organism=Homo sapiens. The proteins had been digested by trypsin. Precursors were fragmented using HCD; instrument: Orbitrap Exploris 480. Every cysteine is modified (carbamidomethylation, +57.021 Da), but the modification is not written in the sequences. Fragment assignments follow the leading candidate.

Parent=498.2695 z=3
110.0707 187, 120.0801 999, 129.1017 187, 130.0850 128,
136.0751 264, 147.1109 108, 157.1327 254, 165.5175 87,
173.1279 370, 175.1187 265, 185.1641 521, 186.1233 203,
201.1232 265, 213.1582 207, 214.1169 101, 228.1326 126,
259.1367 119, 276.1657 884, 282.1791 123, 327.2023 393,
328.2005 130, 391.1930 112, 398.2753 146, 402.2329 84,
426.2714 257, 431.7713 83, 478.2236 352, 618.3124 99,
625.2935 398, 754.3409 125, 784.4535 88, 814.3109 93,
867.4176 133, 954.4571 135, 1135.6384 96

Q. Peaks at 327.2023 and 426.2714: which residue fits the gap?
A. The interval measures 99.0691 and matches valine (V), residue mass 99.0684.

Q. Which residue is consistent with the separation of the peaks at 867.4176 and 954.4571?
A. The spacing of 87.0395 matches serine (S), whose residue mass is 87.0320.

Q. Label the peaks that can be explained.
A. Imm-F (120.0801) | IS-CO internal (173.1279) | y1 (175.1187) | a2 (185.1641) | NV-CO internal (186.1233) | IS internal (201.1232) | b2 (213.1582) | NV internal (214.1169) | LN internal (228.1326) | y2-NH3 (259.1367) | y2 (276.1657) | b3 (327.2023) | y3 (391.1930) | a4 (398.2753) | b4 (426.2714) | y4 (478.2236) | y5 (625.2935) | y6 (754.3409) | y7 (867.4176) | y8 (954.4571)

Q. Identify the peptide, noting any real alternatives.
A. VLNVISLEFSDTR - 0.99

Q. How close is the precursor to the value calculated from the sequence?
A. Using the theoretical m/z of 498.2717, one obtains an error of -4.4 ppm.